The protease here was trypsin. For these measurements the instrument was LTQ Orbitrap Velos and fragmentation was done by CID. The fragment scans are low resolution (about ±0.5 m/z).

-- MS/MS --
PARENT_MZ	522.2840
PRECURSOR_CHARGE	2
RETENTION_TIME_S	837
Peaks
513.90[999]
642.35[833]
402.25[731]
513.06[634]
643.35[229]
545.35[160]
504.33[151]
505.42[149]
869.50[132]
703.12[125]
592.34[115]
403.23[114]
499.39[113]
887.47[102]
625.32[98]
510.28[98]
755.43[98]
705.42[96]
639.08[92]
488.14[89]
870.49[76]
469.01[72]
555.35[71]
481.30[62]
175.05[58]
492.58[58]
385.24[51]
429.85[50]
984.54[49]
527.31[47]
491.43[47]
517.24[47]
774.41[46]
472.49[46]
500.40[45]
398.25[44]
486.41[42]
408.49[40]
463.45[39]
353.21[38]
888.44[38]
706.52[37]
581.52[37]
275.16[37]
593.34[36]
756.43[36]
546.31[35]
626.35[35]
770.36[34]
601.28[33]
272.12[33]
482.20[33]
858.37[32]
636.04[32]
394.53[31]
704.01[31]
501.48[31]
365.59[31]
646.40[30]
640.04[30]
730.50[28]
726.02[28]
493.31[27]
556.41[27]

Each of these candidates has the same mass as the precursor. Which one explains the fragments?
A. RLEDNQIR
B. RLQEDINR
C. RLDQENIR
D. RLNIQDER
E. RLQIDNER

Choice B (RLQEDINR). Tally of matched b and y ions: 6 for A, 11 for B, 9 for C, 5 for D and 7 for E.

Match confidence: 0.99
Annotated peaks:
| m/z | ion |
|---|---|
| 175.05 | y1+ |
| 272.12 | y2-NH3+ |
| 385.24 | y3-NH3+ |
| 398.25 | b3+ |
| 402.25 | y3+ |
| 403.23 | y3+ iso1 |
| 499.39 | a4+ or y4-H2O+ |
| 510.28 | b4-NH3+ |
| 513.06 | p-H2O++ |
| 517.24 | y4+ |
| 527.31 | b4+ |
| 625.32 | b5-NH3+ |
| 626.35 | b5-NH3+ iso1 |
| 642.35 | b5+ |
| 643.35 | b5+ iso1 |
| 646.40 | y5+ |
| 755.43 | b6+ |
| 774.41 | y6+ |
| 869.50 | b7+ |
| 887.47 | y7+ |
| 888.44 | y7+ iso1 |